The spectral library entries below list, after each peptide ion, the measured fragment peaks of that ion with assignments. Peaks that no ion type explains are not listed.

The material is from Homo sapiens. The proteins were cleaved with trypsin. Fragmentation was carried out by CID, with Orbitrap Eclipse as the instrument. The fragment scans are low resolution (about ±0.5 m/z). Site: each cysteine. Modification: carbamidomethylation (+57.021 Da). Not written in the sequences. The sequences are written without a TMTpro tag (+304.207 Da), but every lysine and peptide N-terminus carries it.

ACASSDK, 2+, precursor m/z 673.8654
[376.26,259] b(1),[451.38,874] y(1),[536.37,177] b(2),[566.28,168] y(2),[607.29,237] b(3),[653.48,291] y(3),[664.98,580] p-18^2,[740.40,270] y(4),
[811.47,214] y(5),[896.38,999] b(6),[897.40,197] b(6) 13C,[971.43,538] y(6)
Est. probability: 0.99

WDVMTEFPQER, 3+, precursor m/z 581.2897
[265.23,67] y(4)^2,[338.74,96] y(5)^2,[453.86,170] y(7)^2,[460.27,167] b(5)-18^2,[469.35,169] b(5)^2,[510.44,168] y(8)-18^2,[519.34,176] y(8)^2,[524.91,999] b(6)-18^2,
[529.29,498] y(4),[530.31,121] y(4) 13C,[598.27,69] b(7)-18^2,[606.32,126] b(2),[607.45,191] b(7)^2,[676.35,488] y(5),[677.33,130] y(5) 13C,[705.39,261] b(3),
[805.41,124] y(6),[836.41,152] b(4),[906.43,120] y(7),[1066.54,112] b(6)
Est. probability: 0.99

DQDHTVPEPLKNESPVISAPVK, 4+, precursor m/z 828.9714
[324.20,44] y(3)^2,[451.31,118] y(1),[500.81,54] b(6)^2,[647.46,601] y(3),[648.45,167] y(3) 13C,[718.59,67] y(4),[733.86,95] b(14)^3 or y(15)-18^3,[772.02,130] y(16)^3,
[805.48,94] y(5),[860.08,150] b(18)-18^3,[865.99,170] b(18)^3,[884.31,331] y(19)^3,[889.75,999] b(19)^3,[918.75,47] y(6),[1000.49,57] b(6),[1017.68,56] y(7),
[1044.30,45] y(14)^2,[1157.39,238] y(16)^2,[1333.92,139] b(19)^2
Est. probability: 0.99